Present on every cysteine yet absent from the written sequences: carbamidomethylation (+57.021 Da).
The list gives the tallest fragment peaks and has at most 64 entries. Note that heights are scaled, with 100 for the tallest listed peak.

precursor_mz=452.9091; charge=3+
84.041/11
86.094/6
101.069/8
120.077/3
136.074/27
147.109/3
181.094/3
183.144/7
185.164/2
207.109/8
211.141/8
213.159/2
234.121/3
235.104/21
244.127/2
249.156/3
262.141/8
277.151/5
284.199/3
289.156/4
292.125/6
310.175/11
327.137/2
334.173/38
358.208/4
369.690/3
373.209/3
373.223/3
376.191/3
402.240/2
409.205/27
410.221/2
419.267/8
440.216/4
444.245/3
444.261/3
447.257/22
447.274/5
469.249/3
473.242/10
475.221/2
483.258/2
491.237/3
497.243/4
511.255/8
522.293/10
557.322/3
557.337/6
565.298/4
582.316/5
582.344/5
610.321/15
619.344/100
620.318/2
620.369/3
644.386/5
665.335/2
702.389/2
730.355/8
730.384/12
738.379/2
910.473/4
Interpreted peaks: 262.141 is y2+ | 409.205 is y3+ | 522.293 is y4+ | 619.344 is y5+ | 310.175 is y5++ | 910.473 is y7+ | 235.104 is b2+ | 334.173 is b3+ | 447.257 is b4+ | 610.321 is b5+ | 738.379 is b6+ | 244.127 is y2-H2O+ | 730.384 is y6-NH3+ | 207.109 is a2+ | 419.267 is a4+ | 185.164 is int. VL-CO | 213.159 is int. VL | 249.156 is int. LY-CO | 277.151 is int. LY | 358.208 is int. PLF | 86.094 is immonium L/I | 136.074 is immonium Y
Likeliest peptide: YAVLYQPLFDK (99%)
Modified residues: none | Share of listed intensity explained: 66% | Taxon: Homo sapiens | Observed mass: 1355.705 Da | Residues the ladder does not order: Y1-A2, D10-K11

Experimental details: The sample derives from Homo sapiens. Sample conditions: strain: 414C2 induced pluripotent stem cell line; material: cells. The proteins underwent trypsin digestion. Mass spectrometer: TripleTOF 5600.